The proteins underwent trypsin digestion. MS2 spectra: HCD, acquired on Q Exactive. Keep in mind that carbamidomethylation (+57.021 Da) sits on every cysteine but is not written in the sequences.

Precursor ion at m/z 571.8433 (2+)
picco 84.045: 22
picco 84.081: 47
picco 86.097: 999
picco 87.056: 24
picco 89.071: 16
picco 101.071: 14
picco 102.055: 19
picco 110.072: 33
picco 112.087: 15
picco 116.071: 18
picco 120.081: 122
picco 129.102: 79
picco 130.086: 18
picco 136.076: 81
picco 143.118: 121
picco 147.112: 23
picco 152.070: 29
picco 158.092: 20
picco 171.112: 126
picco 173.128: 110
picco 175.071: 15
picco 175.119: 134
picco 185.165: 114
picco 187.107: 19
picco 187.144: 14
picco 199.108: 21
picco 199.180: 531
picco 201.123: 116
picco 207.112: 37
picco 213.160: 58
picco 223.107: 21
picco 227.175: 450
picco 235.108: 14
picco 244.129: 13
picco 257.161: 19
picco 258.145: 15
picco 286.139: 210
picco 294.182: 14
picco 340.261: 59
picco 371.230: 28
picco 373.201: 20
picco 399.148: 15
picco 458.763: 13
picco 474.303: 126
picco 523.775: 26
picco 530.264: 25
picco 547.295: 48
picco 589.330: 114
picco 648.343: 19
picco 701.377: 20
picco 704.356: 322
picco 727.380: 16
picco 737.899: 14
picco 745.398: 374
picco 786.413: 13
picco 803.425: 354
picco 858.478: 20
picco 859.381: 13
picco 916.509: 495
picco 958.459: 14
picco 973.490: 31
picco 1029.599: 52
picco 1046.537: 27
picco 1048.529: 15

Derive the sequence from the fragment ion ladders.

From precursor m/z 571.8433 and charge 2+, the neutral mass comes to 1141.672 Da.

Reading from the C-terminal end, the y series starts at water plus a proton (19.018):
y1 175.119: +156.101 = R
y? 474.303: +299.184 = an open gap
y? 589.330: +115.027 = D
y? 704.356: +115.026 = D
y? 803.425: +99.069 = V
y? 916.509: +113.084 = L/I
y? 1029.599: +113.090 = L/I
Difference between MH+ and the last y ion: 113.08 = L/I

b ladder from the N-terminus, baseline proton = 1.007:
b2 227.175: +226.168 = perhaps L/I + L/I
b3 340.261: +113.086 = L/I

Partial sequence: LLLVDD[299.184 Da]R. Read L as L or I.

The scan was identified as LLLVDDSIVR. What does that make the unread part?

The gap of 299.184 is SIV, calculated 299.185.
Calculated mass 1141.671 Da; observed 1141.672 Da.

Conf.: almost certain
Annotated peaks: 86.097: imm L/I, 112.087: imm R-NH3, 158.092: y1-NH3, 173.128: int(SI-CO), 175.119: y1, 185.165: int(LV-CO), 199.180: a2, 201.123: int(SI), 213.160: int(LV), 227.175: b2, 257.161: y2-NH3, 340.261: b3, 458.763: y8²⁺, 474.303: y4, 589.330: y5, 704.356: y6, 803.425: y7, 916.509: y8, 1029.599: y9